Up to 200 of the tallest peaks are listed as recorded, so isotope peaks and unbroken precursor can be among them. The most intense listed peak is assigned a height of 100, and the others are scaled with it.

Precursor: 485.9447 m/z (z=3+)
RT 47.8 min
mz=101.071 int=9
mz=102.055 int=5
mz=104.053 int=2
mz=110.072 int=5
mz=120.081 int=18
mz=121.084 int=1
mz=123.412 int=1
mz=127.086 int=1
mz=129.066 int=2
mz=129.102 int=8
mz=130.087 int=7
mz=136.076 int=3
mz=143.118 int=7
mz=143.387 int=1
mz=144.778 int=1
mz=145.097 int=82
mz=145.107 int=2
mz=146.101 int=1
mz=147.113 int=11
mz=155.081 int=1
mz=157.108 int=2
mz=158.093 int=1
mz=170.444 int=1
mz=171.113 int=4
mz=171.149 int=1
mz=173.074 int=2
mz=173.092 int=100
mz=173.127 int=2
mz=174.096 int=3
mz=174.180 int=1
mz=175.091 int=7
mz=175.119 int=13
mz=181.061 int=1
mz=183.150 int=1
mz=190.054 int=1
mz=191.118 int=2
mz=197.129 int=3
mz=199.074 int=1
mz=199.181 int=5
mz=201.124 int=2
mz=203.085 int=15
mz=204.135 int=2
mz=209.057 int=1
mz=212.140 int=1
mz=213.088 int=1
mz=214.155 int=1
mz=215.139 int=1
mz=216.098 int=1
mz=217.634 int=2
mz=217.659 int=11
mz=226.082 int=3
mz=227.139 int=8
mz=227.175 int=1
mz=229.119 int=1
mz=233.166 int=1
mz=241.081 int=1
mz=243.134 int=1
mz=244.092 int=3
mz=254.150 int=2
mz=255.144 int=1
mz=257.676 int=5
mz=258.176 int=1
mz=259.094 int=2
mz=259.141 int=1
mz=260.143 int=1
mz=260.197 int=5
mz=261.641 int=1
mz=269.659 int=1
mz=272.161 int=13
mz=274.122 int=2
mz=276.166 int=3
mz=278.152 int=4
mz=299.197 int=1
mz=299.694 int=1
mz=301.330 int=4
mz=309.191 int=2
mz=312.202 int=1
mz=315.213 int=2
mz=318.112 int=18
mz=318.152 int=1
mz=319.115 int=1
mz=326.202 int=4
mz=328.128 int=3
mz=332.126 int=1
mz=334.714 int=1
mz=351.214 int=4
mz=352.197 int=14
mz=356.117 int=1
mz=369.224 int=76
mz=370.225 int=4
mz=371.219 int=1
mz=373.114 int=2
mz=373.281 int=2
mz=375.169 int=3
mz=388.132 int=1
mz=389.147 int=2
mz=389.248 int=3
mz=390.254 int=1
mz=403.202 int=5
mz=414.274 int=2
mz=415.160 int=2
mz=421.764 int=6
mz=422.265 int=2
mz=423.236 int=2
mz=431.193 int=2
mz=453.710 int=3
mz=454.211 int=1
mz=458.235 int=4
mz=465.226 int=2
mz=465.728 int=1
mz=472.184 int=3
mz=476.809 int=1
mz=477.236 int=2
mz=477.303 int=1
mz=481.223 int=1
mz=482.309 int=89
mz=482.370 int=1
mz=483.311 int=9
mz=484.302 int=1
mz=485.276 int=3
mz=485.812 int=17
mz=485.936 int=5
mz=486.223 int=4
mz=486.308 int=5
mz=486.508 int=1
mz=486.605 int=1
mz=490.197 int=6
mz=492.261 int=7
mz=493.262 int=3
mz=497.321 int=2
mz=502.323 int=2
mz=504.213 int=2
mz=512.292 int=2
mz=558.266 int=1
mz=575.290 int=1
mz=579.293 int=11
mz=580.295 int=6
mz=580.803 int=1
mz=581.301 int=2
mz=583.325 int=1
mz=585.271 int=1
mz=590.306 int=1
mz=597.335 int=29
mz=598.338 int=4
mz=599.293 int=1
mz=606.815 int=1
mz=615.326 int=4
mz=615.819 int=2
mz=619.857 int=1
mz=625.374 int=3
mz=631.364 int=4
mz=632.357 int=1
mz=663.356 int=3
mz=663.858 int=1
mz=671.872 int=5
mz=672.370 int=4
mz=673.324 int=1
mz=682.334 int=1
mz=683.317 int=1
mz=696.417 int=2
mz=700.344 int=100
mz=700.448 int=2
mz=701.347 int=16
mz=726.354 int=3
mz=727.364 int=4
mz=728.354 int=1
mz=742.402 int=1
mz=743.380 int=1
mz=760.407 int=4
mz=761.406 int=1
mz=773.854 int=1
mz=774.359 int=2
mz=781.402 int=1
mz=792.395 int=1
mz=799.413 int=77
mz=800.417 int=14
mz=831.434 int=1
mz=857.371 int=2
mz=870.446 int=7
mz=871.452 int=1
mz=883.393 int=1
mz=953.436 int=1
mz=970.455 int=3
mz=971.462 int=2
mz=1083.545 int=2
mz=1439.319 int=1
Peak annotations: {"147.113": "y1 +K", "260.197": "y2 +I", "373.281": "y3 +L", "502.323": "y4 +E", "631.364": "y5 +E", "760.407": "y6 +E", "831.434": "y7 +A", "615.326": "y10++ +RNQ", "671.872": "y11++ +L", "227.175": "b2 +LL", "497.321": "b4 +RN", "625.374": "b5 +Q", "696.417": "b6 +A", "1083.545": "b9 +EEE", "129.102": "y1-H2O", "130.087": "y1-NH3", "742.402": "y6-H2O", "743.380": "y6-NH3", "606.815": "y10-NH3++", "663.356": "y11-NH3++", "590.306": "b10-NH3++", "199.181": "a2", "101.071": "Imm-Q", "102.055": "Imm-E", "663.858": "y11-NH3++ isotope", "672.370": "y11++ isotope", "761.406": "y6 isotope"}
Suggested sequence: LLRNQAEEELIK, probability 90%
Calculated mass: 1454.8093 Da | Cleavages seen: 10 of 11 | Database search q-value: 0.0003 | Species: Mus musculus | Precursor neutral mass: 1454.812 Da | Peptide ends: one end was not made by the enzyme

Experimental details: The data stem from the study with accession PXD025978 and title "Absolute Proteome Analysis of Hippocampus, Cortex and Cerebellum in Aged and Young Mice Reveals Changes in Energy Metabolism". The sample comes from Mus musculus. Sample details: strain: C57BL/10J; extract: SDS lysate, MED FASP LysC and trypsin digest. The proteins underwent trypsin digestion. Tandem mass spectra were obtained on Q Exactive HF by means of HCD fragmentation.